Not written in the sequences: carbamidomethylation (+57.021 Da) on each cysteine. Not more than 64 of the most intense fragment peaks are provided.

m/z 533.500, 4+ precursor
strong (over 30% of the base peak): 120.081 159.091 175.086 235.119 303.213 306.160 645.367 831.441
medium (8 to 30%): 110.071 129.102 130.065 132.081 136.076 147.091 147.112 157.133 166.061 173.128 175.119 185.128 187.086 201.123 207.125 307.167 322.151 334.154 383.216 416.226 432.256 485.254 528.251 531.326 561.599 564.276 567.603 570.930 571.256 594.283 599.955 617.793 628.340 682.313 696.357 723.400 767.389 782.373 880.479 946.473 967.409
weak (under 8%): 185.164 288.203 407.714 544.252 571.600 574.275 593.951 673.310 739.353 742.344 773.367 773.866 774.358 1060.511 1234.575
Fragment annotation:
110.071 → H immonium
120.081 → F immonium
159.091 → W immonium
173.128 → int SI-CO
175.119 → y1+
201.123 → int SI
207.125 → int PH-CO
235.119 → int PH
303.213 → y2+
306.160 → a2+
322.151 → int PHS
334.154 → b2+
407.714 → y6-NH3++
416.226 → y6++
432.256 → y3+
531.326 → y4+
564.276 → int PHSIE
567.603 → y14+++
574.275 → y9++
599.955 → y15+++
617.793 → y10++
628.340 → y5-NH3+
645.367 → y5+
673.310 → y11-H2O++
682.313 → y11++
773.367 → y13-H2O++
773.866 → y13-NH3++
782.373 → y13++
831.441 → y6+
946.473 → y7+
1060.511 → y8+
1234.575 → y10+
Shortlist: {"FWPHSIESSNDWNVEKR": "high"}
Modified residues: none
Protein: Exostosin-2 (EXT2, Q93063)
Observed mass: 2129.971 Da
Residues whose order the peaks leave open: F1-W2, S5-I6

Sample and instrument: This sample is of Homo sapiens origin. Fragment ions were generated by HCD.